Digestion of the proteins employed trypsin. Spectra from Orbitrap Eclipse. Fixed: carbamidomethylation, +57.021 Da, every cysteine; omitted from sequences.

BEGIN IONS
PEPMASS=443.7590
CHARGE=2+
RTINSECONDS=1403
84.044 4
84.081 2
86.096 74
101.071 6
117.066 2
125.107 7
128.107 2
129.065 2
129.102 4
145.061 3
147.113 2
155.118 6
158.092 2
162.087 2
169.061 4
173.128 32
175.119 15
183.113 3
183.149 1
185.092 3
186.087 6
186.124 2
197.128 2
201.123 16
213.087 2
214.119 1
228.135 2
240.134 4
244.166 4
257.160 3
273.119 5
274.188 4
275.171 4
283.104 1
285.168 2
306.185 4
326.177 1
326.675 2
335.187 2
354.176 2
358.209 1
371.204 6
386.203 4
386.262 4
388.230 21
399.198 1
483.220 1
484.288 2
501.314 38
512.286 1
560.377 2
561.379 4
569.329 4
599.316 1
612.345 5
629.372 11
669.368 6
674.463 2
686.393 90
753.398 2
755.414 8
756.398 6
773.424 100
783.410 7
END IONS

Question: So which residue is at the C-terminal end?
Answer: Arginine (R)

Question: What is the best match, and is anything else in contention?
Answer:
1. LSGQINVR [secure, 99%]

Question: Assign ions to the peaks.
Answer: y1 (175.119); y2 (274.188); y3 (388.230); y4 (501.314); y5 (629.372); y6 (686.393); y7 (773.424); b2 (201.123); b4 (386.203); y1-17 (158.092); y2-17 (257.160); y3-17 (371.204); y4-17 (484.288); y5-17 (612.345); y6-17 (669.368); y6-17^2+ (335.187); y7-18 (755.414); y7-17 (756.398); b2-18 (183.113); b3-18 (240.134); a2 (173.128); a4 (358.209); int. SG-28 (117.066); int. SG (145.061); int. GQ (186.087); int. NV-28 (186.124); int. NV (214.119); int. IN (228.135); int. SGQ (273.119); Imm-Q-17 (84.044); Imm-L/I (86.096); Imm-Q (101.071)

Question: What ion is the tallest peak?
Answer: m/z 773.424 corresponds to y7, i.e. the last 7 residues (SGQINVR), charge 1+.